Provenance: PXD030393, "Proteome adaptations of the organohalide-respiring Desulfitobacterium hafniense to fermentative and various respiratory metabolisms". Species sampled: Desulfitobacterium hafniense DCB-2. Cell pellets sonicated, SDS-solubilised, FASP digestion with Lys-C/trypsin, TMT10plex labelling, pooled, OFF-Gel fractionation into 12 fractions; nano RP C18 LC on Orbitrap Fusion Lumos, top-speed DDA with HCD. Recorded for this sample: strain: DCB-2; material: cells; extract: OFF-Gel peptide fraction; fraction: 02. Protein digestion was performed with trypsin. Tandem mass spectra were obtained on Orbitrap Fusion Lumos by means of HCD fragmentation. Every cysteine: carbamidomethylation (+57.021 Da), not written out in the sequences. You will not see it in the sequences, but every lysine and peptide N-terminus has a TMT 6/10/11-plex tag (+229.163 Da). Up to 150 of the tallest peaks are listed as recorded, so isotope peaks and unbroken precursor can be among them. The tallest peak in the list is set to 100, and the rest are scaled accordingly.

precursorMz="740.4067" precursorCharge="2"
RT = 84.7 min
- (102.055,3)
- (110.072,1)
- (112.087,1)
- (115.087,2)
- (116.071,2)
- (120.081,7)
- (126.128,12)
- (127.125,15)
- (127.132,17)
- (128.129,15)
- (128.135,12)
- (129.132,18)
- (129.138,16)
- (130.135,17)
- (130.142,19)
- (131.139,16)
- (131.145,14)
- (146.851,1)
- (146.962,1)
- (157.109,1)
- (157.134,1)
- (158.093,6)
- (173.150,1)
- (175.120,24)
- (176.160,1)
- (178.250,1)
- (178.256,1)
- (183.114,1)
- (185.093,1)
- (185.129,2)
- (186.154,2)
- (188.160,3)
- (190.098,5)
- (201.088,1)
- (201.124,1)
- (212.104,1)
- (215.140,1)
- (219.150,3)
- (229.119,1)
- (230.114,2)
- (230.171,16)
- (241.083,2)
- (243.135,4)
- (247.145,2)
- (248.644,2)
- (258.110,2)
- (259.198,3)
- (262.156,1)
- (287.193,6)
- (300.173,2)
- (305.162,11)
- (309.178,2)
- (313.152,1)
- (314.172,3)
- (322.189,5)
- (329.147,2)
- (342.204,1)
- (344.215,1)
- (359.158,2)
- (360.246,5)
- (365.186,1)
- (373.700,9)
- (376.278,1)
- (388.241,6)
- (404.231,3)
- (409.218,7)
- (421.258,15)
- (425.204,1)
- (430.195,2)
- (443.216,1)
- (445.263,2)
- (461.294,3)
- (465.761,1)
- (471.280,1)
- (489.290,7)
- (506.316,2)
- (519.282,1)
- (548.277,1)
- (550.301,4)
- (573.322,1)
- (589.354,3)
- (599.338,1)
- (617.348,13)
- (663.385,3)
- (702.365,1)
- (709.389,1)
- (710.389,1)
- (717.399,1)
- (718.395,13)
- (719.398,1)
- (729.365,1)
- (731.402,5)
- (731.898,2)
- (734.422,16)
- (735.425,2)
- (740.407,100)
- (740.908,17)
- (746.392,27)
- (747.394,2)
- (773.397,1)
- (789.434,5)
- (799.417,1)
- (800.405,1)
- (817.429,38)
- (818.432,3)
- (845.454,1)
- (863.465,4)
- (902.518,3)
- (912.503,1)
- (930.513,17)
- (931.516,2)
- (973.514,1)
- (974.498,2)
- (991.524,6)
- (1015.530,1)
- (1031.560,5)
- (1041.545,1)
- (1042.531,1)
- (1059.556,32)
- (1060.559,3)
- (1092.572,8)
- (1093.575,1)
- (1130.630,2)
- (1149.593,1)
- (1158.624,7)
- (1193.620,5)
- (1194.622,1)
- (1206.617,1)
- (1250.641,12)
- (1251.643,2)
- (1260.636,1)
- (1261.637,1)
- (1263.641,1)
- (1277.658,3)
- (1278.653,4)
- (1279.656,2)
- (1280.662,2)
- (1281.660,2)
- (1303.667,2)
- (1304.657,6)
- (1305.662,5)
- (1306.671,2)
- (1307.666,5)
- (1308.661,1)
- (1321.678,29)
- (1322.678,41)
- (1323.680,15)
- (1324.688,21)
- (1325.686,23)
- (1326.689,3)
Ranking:
* GTTQEALEVFR (prob. 99%)
PTMs: only the fixed ones; Formula: C62[13C]4H107N16[15N]O21; Intensity explained: 73%; Protein match: Pyrroline-5-carboxylate reductase (proC, B8FUB4); Location: 229-239; Protein's organism: Desulfitobacterium hafniense; Measured neutral mass: 1478.799 Da; Residues whose order the peaks leave open: none
Fragment annotation: 102.055 imm(E), 112.087 imm(R-NH3), 120.081 imm(F), 126.128 tag reporter, 127.125 tag reporter, 127.132 tag reporter, 128.129 tag reporter, 128.135 tag reporter, 129.132 tag reporter, 129.138 tag reporter, 130.135 tag reporter, 130.142 tag reporter, 131.139 tag reporter, 131.145 tag reporter, 157.109 y1-H2O, 157.134 int AL-CO, 158.093 y1-NH3, 175.120 y1, 185.129 int AL, 201.088 int EA, 201.124 int EV-CO, 212.104 int TQ-H2O, 215.140 int LE-CO, 219.150 int VF-CO, 229.119 int EV, 230.114 int TQ, 230.171 tag ion, 243.135 int LE, 247.145 int VF, 258.110 int QE, 259.198 a1, 287.193 b1, 305.162 y2-NH3, 314.172 int EAL, 322.189 y2, 329.147 int QEA, 342.204 int LEV, 359.158 int TQE, 360.246 a2, 388.241 b2, 404.231 y3-NH3, 421.258 y3, 430.195 int TQEA, 443.216 int EALE, 461.294 a3, 471.280 b3-H2O, 489.290 b3, 550.301 y4, 589.354 a4, 599.338 b4-H2O, 617.348 b4, 663.385 y5, 717.399 y6-NH3, 718.395 a5, 719.398 a5 isotope, 729.365 b5-NH3, 731.402 p-H2O²⁺, 731.898 p-H2O²⁺ isotope, 734.422 y6, 735.425 y6 isotope, 740.407 p²⁺, 740.908 p²⁺ isotope, 746.392 b5, 747.394 b5 isotope, 789.434 a6, 799.417 b6-H2O, 800.405 b6-NH3, 817.429 b6, 818.432 b6 isotope, 845.454 y7-H2O, 863.465 y7, 902.518 a7, 912.503 b7-H2O, 930.513 b7, 931.516 b7 isotope, 973.514 y8-H2O, 974.498 y8-NH3, 991.524 y8, 1031.560 a8, 1041.545 b8-H2O, 1042.531 b8-NH3, 1059.556 b8, 1060.559 b8 isotope, 1092.572 y9, 1093.575 y9 isotope, 1130.630 a9, 1158.624 b9, 1193.620 y10, 1194.622 y10 isotope